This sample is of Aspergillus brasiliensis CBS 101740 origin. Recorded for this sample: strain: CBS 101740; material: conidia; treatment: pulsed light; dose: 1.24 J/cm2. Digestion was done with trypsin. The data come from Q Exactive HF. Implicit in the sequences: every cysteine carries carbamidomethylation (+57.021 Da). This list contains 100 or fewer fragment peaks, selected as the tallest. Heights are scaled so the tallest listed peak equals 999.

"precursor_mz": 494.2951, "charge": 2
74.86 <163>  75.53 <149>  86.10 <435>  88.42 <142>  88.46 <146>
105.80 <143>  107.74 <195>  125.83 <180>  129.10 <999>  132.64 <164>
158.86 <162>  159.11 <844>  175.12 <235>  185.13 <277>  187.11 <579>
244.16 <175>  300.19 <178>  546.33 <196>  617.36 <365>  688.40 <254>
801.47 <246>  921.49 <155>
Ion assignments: [(244.16, "y2 +PK"), (546.33, "y5 +SSK"), (617.36, "y6 +A"), (688.40, "y7 +A"), (801.47, "y8 +L"), (187.11, "b2 +SV"), (300.19, "b3 +L"), (129.10, "y1-18"), (159.11, "a2"), (185.13, "int(LA)"), (86.10, "imm. L/I")]
Rank 1: SVLAASSKPK [99%]
Modifications: none | Molecular formula: C43H78N12O14 | Theoretical neutral mass: 986.5760 Da | Precursor error: -0.4 ppm | Bonds covered: 5 of 9 | Protein match: C-1-tetrahydrofolate synthase, cytoplasmic (ASPBRDRAFT_116680, A0A1L9UVK4) | Location: 805-814 | Species: Aspergillus brasiliensis | Observed mass: 986.576 Da | Residues whose order the peaks leave open: S1-V2, S6-K8, P9-K10